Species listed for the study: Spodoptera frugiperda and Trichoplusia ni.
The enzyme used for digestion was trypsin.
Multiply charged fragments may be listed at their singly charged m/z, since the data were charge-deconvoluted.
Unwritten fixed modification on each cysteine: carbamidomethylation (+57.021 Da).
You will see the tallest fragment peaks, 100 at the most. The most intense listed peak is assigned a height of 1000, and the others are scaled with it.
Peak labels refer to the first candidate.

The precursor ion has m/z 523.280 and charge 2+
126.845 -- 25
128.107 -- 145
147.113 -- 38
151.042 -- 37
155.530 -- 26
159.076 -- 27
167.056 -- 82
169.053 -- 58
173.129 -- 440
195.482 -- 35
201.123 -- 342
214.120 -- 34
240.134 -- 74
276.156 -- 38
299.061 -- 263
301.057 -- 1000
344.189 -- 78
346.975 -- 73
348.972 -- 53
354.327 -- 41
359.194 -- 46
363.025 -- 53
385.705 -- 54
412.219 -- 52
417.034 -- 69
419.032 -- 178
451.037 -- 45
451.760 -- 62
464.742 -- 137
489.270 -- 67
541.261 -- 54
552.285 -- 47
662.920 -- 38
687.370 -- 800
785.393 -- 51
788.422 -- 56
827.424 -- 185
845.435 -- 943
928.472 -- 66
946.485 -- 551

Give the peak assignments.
{"y1": 147.113, "y2": 276.156, "y4": 489.270, "y6": 687.370, "y6 2+": 344.189, "y7": 788.422, "y8": 845.435, "y9": 946.485, "b2": 201.123, "b4": 359.194, "y7-H2O 2+": 385.705, "y8-H2O": 827.424, "y9-H2O": 928.472, "y9-H2O 2+": 464.742, "b3-H2O": 240.134, "a2": 173.129, "internal TG": 159.076, "internal NV": 214.120, "internal PTNV": 412.219, "internal PTNVE": 541.261}

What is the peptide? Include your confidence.
1. VTGTPTNVEK [0.99]